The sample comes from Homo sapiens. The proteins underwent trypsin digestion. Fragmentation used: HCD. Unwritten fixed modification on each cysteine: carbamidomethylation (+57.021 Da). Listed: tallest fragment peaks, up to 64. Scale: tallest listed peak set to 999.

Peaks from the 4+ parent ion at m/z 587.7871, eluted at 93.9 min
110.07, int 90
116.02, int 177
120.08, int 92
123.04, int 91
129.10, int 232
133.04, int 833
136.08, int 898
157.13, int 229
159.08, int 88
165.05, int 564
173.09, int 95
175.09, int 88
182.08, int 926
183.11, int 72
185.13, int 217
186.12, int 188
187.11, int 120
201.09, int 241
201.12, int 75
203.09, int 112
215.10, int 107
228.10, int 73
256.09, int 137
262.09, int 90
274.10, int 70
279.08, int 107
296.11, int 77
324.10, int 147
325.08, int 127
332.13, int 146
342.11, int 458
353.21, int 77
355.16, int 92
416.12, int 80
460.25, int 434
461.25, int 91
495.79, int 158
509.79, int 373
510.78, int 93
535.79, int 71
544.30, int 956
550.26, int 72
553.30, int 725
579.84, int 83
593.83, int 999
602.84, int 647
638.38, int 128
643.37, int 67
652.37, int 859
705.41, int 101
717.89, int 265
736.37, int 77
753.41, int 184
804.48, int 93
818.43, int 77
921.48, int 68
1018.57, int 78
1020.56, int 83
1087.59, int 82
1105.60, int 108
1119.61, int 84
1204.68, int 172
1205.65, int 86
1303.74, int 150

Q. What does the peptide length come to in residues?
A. It has 22 residues.

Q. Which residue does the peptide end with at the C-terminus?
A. The residue is tyrosine (Y).

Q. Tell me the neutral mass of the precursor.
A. 2347.119 Da, obtained as 4 × (m/z − 1.00728).

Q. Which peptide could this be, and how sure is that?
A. LAGKPTHVN(+0.98)VSVVMAEVDGTCY
Est. probability: 98%
Also possible: none

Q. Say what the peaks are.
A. b12-18^2 at 593.83, b11-18^2 at 544.30, y1 at 182.08, immonium Y at 136.08, b13^2 at 652.37, immonium C(cam) at 133.04, b11^2 at 553.30, b12^2 at 602.84, y2 at 342.11, b9^2 at 460.25, b10^2 at 509.79, b14^2 at 717.89, internal AE at 201.09, a2 at 157.13, b2 at 185.13, internal GK at 186.12, b15^2 at 753.41, b12 at 1204.68, b13 at 1303.74, y2-18 at 324.10, internal MAE at 332.13, internal DGT-18 at 256.09, internal VS at 187.11, internal MA at 203.09, b11 at 1105.60, internal VN(+0.98) at 215.10, b7 at 705.41, internal AE-28 at 173.09, b8 at 804.48, internal TC at 262.09, immonium H at 110.07, internal GT at 159.08, internal MA-28 at 175.09, b11-18 at 1087.59, b10 at 1018.57, b7^2 at 353.21, internal PTHVN(+0.98) at 550.26, internal DGT at 274.10, b13-18^2 at 643.37

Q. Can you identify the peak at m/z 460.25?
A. The ion b9^2 accounts for m/z 460.25: the first 9 residues (LAGKPTHVN), charge 2+.

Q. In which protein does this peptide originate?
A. Isoform 1 of Immunoglobulin heavy constant alpha 1 (IGHA1, P01876-1), residues 332 to 353.

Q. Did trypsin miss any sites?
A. None.

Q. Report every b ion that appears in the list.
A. b2, b7, b8, b9, b10, b11, b12, b13, b14 and b15.